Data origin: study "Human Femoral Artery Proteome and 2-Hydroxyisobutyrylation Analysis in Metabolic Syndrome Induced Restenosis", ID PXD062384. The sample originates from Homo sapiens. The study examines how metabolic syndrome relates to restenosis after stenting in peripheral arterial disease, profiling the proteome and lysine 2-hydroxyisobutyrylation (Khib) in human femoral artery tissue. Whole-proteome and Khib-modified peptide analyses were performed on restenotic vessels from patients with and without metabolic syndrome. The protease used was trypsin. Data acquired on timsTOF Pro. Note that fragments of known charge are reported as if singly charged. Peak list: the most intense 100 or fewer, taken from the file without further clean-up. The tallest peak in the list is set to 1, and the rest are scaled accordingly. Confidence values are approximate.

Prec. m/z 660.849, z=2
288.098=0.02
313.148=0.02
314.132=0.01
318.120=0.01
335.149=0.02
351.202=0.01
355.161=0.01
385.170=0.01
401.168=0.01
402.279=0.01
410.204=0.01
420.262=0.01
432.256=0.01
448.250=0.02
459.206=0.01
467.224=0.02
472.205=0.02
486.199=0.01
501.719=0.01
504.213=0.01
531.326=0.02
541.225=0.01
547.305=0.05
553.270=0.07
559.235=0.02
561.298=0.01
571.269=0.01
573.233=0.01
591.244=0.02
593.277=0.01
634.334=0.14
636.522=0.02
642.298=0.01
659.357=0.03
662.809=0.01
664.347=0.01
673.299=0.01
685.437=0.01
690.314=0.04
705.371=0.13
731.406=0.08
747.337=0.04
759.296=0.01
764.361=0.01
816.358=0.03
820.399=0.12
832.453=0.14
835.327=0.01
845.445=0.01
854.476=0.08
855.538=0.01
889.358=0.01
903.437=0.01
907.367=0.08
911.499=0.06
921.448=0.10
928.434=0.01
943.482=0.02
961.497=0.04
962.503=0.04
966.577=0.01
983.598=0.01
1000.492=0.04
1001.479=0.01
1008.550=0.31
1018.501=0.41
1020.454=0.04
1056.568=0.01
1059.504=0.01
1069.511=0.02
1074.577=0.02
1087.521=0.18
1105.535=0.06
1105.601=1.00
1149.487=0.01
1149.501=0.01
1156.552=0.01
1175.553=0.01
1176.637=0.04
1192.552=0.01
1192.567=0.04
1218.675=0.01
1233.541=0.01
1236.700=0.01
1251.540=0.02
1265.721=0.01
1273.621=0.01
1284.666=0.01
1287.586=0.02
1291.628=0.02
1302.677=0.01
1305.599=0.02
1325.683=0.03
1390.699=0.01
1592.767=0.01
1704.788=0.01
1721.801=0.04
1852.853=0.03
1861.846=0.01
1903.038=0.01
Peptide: GSAPPGPVPEGSIR, 0.90
Chemical formula: C57H93N17O19
Calculated monoisotopic mass: 1319.6834 Da
Explained intensity: 36%
Backbone bonds with an ion: 7 of 13
From protein: Glutathione S-transferase omega-1 (GSTO1, P78417)
Measured neutral mass: 1319.683 Da
Residues the ladder does not order: G1-S2, P7-P9, G11-R14
Peaks accounted for: {"313.15": "b4", "351.20": "PGPV internal", "410.20": "b5", "432.26": "y4", "467.22": "b6", "561.30": "y5", "854.48": "y8", "911.50": "y9", "1008.55": "y10", "1105.60": "y11", "1176.64": "y12"}